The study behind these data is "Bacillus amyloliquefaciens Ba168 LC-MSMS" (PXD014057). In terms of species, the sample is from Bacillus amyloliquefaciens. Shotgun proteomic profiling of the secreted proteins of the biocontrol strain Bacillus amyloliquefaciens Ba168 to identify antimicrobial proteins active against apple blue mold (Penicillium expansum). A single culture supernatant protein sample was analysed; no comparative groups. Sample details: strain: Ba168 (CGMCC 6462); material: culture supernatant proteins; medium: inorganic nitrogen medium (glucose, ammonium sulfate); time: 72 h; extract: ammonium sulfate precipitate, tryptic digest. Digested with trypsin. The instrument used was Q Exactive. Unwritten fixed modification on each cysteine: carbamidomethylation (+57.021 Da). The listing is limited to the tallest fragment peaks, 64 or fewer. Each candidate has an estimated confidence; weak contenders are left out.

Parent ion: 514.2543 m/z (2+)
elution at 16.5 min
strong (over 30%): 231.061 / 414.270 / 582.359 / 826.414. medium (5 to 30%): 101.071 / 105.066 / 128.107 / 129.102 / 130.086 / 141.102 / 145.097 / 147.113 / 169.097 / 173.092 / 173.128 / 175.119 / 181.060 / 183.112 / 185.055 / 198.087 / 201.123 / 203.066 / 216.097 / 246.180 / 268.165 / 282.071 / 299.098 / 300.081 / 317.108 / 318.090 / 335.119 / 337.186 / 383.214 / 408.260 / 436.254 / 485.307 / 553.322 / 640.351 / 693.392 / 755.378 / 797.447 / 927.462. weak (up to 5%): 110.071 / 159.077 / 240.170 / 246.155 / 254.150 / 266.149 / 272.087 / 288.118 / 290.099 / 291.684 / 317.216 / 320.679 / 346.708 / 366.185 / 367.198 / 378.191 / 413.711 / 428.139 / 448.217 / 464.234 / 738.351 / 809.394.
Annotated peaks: {"y1": 147.11, "y2": 246.18, "y3": 317.22, "y4": 414.27, "y5": 485.31, "y6": 582.36, "y6++": 291.68, "y8": 797.45, "b2": 231.06, "b3": 318.09, "y1-H2O": 129.10, "y1-NH3": 130.09, "y7-NH3": 693.39, "b3-H2O": 300.08, "b4-H2O": 428.14, "a2": 203.07, "a3": 290.10, "PA-CO internal": 141.10, "PA internal": 169.10, "SQ-H2O internal": 198.09, "SQ internal": 216.10, "PAP internal": 266.15, "PAV internal": 268.17, "PAPA internal": 337.19, "PAPAV internal": 436.25, "imm(Q)": 101.07}
Peptide: DDSQPAPAVK
Probability: 99%
PTMs: none
Chemical formula: C43H70N12O17
Neutral mass: 1026.494 Da